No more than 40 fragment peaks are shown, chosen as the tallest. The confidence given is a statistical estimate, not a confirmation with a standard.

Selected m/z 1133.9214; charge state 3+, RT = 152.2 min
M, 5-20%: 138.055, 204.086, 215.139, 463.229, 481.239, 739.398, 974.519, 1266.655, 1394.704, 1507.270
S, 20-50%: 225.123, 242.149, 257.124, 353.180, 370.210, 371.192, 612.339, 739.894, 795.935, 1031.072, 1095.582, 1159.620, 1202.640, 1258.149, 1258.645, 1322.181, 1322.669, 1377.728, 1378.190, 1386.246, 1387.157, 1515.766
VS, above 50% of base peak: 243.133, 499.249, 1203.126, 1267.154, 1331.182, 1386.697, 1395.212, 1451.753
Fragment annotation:
739.40 → y13++
795.94 → y14++ +L
1202.64 → y21++
1266.66 → y22++ +Q
1394.70 → y24++ +QQ
243.13 → b2+ +[+27.9949]-TL
371.19 → b3+ +Q
499.25 → b4+ +Q
612.34 → b5+ +L
1258.15 → y22-NH3++
1322.18 → y23-NH3++
225.12 → b2-H2O+
353.18 → b3-H2O+
481.24 → b4-H2O+
215.14 → a2+
370.21 → internal-LQQ
739.89 → y13++ isotope
1258.65 → y22-NH3++ isotope
Candidates:
1. [+27.9949]-TLQQLQQQSQELQEVLGETDRFLSQVLGR | 35%

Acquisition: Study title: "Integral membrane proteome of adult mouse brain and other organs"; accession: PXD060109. The sample was obtained from Mus musculus. Sample conditions: genotype: wild type; material: spleen; extract: integral membrane fraction (carbonate-extracted); time: adult. Digest: trypsin.